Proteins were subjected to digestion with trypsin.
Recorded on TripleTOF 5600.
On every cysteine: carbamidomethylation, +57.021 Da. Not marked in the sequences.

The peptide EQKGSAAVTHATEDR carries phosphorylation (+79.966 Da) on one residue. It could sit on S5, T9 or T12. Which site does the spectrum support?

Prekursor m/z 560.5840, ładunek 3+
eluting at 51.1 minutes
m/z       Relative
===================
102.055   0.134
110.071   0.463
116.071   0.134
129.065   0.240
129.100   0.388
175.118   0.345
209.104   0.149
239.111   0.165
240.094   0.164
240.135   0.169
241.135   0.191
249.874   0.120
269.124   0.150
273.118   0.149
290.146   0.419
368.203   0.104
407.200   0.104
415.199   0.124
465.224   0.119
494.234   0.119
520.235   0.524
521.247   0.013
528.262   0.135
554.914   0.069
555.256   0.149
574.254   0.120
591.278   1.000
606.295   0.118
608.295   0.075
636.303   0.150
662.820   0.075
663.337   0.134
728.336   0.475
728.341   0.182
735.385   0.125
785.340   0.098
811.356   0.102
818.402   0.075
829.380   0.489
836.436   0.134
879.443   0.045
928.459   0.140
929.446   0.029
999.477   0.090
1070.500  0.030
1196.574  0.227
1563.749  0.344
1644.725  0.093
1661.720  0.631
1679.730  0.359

ion(s): y7++ at 415.199, y7 at 829.380 and y8 at 928.459 | fits: S5 | does not fit: T9. S5 accounts for y4 at 520.235, y5 at 591.278 and y7 at 829.380, which T12 cannot do. It sits on S5: EQKGS[Phospho]AAVTHATEDR.

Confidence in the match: very high
Peak annotations: a1 at 102.055, imm. H at 110.071, y1 at 175.118, internal HA at 209.104, b2-H2O at 240.094, y2-NH3 at 273.118, y2 at 290.146, y7++ at 415.199, y4 at 520.235, precursor-NH3+++ at 554.914, y5-NH3 at 574.254, y5 at 591.278, y6 at 728.336, y7-H2O at 811.356, y7 at 829.380, y8 at 928.459, y9 at 999.477, y12-H3PO4 at 1196.574, precursor at 1679.730